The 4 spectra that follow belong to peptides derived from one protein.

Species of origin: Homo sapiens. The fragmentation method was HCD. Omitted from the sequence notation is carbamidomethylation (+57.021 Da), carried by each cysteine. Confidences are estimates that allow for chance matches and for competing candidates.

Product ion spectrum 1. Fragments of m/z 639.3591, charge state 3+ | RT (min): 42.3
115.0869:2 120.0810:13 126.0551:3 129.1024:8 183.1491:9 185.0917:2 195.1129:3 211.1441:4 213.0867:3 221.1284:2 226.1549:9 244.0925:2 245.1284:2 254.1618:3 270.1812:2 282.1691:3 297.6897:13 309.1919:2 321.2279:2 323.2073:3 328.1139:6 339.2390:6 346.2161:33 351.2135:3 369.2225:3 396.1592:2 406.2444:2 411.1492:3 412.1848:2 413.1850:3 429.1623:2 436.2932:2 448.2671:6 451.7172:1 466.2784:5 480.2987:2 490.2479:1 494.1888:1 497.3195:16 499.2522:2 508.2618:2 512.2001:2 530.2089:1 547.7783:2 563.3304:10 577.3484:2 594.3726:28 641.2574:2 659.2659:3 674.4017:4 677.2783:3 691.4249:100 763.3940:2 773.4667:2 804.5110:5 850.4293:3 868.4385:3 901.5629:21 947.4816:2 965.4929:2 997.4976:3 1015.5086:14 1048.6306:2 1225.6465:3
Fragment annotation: 497.3195 (y4) | 594.3726 (y5) | 297.6897 (y5++) | 691.4249 (y6) | 346.2161 (y6++) | 804.5110 (y7) | 901.5629 (y8) | 1048.6306 (y9) | 226.1549 (b2) | 339.2390 (b3) | 436.2932 (b4) | 868.4385 (b8) | 1015.5086 (b9) | 508.2618 (b9++) | 1225.6465 (b11) | 129.1024 (y1-H2O) | 577.3484 (y5-NH3) | 674.4017 (y6-NH3) | 321.2279 (b3-H2O) | 850.4293 (b8-H2O) | 997.4976 (b9-H2O) | 499.2522 (b9-H2O++) | 547.7783 (b10-H2O++) | 183.1491 (internal LP-CO) | 185.0917 (internal PD-CO) | 195.1129 (internal PP) | 211.1441 (internal LP) | 213.0867 (internal PD) | 245.1284 (internal FP) | 254.1618 (internal PR) | 328.1139 (internal PDD) | 351.2135 (internal PPR) | 429.1623 (internal PDDT) | 448.2671 (internal PPPR) | 530.2089 (internal PDDTT) | 677.2783 (internal PDDTTF) | 120.0810 (Imm-F)
Best hit: PKLPDDTTFPLPPPRPK
Est. probability: 99%

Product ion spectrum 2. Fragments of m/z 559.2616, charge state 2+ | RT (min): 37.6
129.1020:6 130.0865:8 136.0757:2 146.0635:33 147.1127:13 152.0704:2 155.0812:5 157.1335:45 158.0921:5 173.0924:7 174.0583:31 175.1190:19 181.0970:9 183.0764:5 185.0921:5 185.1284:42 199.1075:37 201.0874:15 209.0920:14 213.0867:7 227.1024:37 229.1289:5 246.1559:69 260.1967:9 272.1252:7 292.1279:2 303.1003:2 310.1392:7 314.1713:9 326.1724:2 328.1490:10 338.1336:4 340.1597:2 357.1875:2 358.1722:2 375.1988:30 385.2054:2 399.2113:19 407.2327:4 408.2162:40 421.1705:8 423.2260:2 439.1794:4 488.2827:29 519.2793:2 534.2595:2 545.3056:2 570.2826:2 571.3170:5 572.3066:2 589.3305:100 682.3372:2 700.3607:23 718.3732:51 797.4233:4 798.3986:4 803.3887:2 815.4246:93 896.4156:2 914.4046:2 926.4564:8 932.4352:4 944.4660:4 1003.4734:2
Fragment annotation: 175.1190 (y1) | 246.1559 (y2) | 375.1988 (y3) | 488.2827 (y4) | 589.3305 (y5) | 718.3732 (y6) | 815.4246 (y7) | 408.2162 (y7++) | 944.4660 (y8) | 174.0583 (b1) | 303.1003 (b2) | 158.0921 (y1-NH3) | 229.1289 (y2-NH3) | 357.1875 (y3-H2O) | 358.1722 (y3-NH3) | 571.3170 (y5-H2O) | 572.3066 (y5-NH3) | 700.3607 (y6-H2O) | 798.3986 (y7-NH3) | 399.2113 (y7-H2O++) | 926.4564 (y8-H2O) | 146.0635 (a1) | 173.0924 (internal EA-CO) | 183.0764 (internal EA-H2O) | 199.1075 (internal EP-CO) | 201.0874 (internal EA) | 209.0920 (internal EP-H2O) | 227.1024 (internal EP) | 310.1392 (internal PET-H2O) | 314.1713 (internal LEA) | 328.1490 (internal PET)
Best hit: (ac)-MEPETLEAR
Est. probability: 99%

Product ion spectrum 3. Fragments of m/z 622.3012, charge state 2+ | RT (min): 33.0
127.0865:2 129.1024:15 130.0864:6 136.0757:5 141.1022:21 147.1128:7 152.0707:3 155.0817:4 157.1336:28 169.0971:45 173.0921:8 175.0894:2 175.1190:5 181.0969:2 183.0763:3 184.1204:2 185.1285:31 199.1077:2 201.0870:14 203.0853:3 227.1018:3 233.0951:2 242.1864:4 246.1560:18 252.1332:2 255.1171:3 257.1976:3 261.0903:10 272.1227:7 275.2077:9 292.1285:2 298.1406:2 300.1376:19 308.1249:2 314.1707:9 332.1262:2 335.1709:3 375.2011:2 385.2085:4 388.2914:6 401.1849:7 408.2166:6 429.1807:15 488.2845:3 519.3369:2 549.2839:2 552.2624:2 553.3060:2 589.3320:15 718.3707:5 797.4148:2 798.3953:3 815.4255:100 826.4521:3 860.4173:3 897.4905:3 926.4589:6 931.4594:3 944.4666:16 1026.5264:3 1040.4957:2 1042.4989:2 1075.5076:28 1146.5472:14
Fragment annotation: 175.1190 (y1) | 246.1560 (y2) | 375.2011 (y3) | 488.2845 (y4) | 589.3320 (y5) | 718.3707 (y6) | 815.4255 (y7) | 408.2166 (y7++) | 944.4666 (y8) | 1075.5076 (y9) | 1146.5472 (y10) | 169.0971 (b2) | 300.1376 (b3) | 429.1807 (b4) | 797.4148 (y7-H2O) | 798.3953 (y7-NH3) | 926.4589 (y8-H2O) | 141.1022 (a2) | 401.1849 (a4) | 173.0921 (internal EA-CO) | 175.0894 (internal AM-CO) | 183.0763 (internal EA-H2O) | 199.1077 (internal EP-CO) | 201.0870 (internal EA) | 203.0853 (internal AM) | 227.1018 (internal EP) | 233.0951 (internal ME-CO) | 261.0903 (internal ME) | 314.1707 (internal LEA) | 332.1262 (internal AME)
Best hit: PAMEPETLEAR
Est. probability: 99%

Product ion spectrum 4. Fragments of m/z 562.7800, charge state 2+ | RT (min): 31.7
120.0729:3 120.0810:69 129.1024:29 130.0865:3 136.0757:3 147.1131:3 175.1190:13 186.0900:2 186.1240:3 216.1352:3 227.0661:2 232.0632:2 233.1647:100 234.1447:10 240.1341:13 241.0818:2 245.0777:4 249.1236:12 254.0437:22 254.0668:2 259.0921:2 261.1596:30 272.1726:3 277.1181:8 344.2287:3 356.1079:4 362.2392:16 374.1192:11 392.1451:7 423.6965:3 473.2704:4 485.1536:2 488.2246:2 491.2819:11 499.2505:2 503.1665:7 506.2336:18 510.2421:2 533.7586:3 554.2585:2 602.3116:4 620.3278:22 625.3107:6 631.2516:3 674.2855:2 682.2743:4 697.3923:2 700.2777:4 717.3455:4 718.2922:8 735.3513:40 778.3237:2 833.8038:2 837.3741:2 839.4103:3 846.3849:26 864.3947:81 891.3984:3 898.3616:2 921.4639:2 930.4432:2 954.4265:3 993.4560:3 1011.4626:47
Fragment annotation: 147.1131 (y1) | 234.1447 (y2) | 362.2392 (y3) | 491.2819 (y4) | 620.3278 (y5) | 735.3513 (y6) | 864.3947 (y7) | 1011.4626 (y8) | 506.2336 (y8++) | 261.1596 (b2) | 129.1024 (y1-H2O) | 130.0865 (y1-NH3) | 216.1352 (y2-H2O) | 344.2287 (y3-H2O) | 473.2704 (y4-H2O) | 602.3116 (y5-H2O) | 717.3455 (y6-H2O) | 846.3849 (y7-H2O) | 423.6965 (y7-H2O++) | 993.4560 (y8-H2O) | 233.1647 (a2) | 554.2585 (p-NH3++) | 227.0661 (internal ED-H2O) | 241.0818 (internal EE-H2O) | 245.0777 (internal ED) | 249.1236 (internal FE-CO) | 259.0921 (internal EE) | 277.1181 (internal FE) | 356.1079 (internal EDE-H2O) | 374.1192 (internal EDE) | 392.1451 (internal FED) | 120.0810 (Imm-F)
Best hit: IFEDEEKSK
Est. probability: 90%

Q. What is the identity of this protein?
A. ADP-ribosylation factor-binding protein GGA1 (GGA1, Q9UJY5).

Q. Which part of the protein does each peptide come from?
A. PAMEPETLEAR (3-13), MEPETLEAR (5-13), PKLPDDTTFPLPPPRPK (149-165), IFEDEEKSK (168-176).

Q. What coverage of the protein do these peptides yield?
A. 37 out of 639 residues (6%).